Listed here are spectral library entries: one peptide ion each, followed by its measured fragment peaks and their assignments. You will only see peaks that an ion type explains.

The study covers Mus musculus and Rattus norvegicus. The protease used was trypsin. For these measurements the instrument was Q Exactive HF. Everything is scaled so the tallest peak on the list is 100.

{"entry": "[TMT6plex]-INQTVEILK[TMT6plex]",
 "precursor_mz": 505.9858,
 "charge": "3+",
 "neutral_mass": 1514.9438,
 "peaks": [[173.128, 2, "internal-TV-CO"], [201.122, 6, "internal-TV"], [229.117, 3, "internal-VE"], [230.169, 81, "cleaved tag"], [245.182, 2, "y2²⁺"], [315.257, 27, "a1"], [343.252, 44, "b1"], [376.273, 100, "y1"], [429.300, 8, "a2"], [457.294, 48, "b2"], [489.357, 80, "y2"], [557.357, 16, "a3"], [585.353, 45, "b3"], [602.440, 29, "y3"], [658.408, 9, "a4"], [668.389, 31, "b4-H2O"], [686.400, 42, "b4"], [713.473, 10, "y4-H2O"], [731.482, 47, "y4"], [757.476, 2, "a5"], [785.468, 17, "b5"], [830.553, 9, "y5"], [914.510, 38, "b6"], [1027.596, 2, "b7"]]}
Conf.: 0.99

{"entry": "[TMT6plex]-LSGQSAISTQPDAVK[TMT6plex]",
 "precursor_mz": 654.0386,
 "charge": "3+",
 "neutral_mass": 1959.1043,
 "peaks": [[171.075, 10, "internal-ST-H2O"], [185.091, 7, "internal-PD-CO"], [189.086, 7, "internal-ST"], [201.122, 5, "internal-IS"], [213.086, 15, "internal-PD"], [230.112, 3, "internal-TQ"], [230.169, 88, "cleaved tag"], [284.122, 11, "internal-PDA"], [315.258, 13, "a1"], [343.252, 23, "b1"], [376.273, 54, "y1"], [379.732, 6, "y5²⁺"], [402.288, 3, "a2"], [412.274, 3, "b2-H2O"], [430.283, 18, "b2"], [434.756, 3, "y6-H2O²⁺"], [459.308, 3, "a3"], [475.341, 20, "y2"], [487.306, 15, "b3"], [546.378, 38, "y3"], [587.368, 13, "a4"], [615.362, 31, "b4"], [643.396, 3, "y4-H2O"], [661.403, 14, "y4"], [674.397, 9, "a5"], [684.384, 23, "b5-H2O"], [702.394, 42, "b5"], [745.437, 8, "a6"], [755.423, 7, "b6-H2O"], [758.456, 100, "y5"], [773.431, 77, "b6"], [869.481, 6, "b7-NH3"], [886.514, 23, "b7"], [973.546, 9, "b8"], [1056.585, 5, "b9-H2O"], [1074.597, 5, "b9"], [1202.651, 6, "b10"]]}
Conf.: 0.99

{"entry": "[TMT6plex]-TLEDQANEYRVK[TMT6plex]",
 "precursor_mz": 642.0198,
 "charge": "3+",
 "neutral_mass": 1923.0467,
 "peaks": [[112.086, 8, "imm R-NH3"], [136.075, 32, "imm Y"], [186.086, 4, "internal-AN"], [215.138, 3, "internal-LE-CO"], [230.169, 100, "cleaved tag"], [243.133, 8, "internal-LE"], [244.091, 15, "internal-DQ"], [303.220, 11, "a1"], [315.128, 4, "internal-DQA"], [331.215, 36, "b1"], [376.273, 39, "y1"], [397.755, 55, "y4²⁺"], [444.300, 23, "b2"], [475.342, 24, "y2"], [545.346, 4, "a3"], [573.340, 26, "b3"], [609.836, 4, "y8-H2O²⁺"], [614.415, 16, "y3-NH3"], [618.845, 57, "y8²⁺"], [636.016, 9, "prec-H2O³⁺"], [670.355, 4, "b4-H2O"], [676.357, 8, "y9²⁺"], [688.367, 71, "b4"], [725.356, 7, "b10²⁺"], [777.477, 13, "y4-NH3"], [794.504, 4, "y4"], [797.419, 15, "y11²⁺"], [816.427, 19, "b5"], [887.462, 11, "b6"], [1001.502, 4, "b7"], [1130.547, 13, "b8"]]}
Conf.: 0.99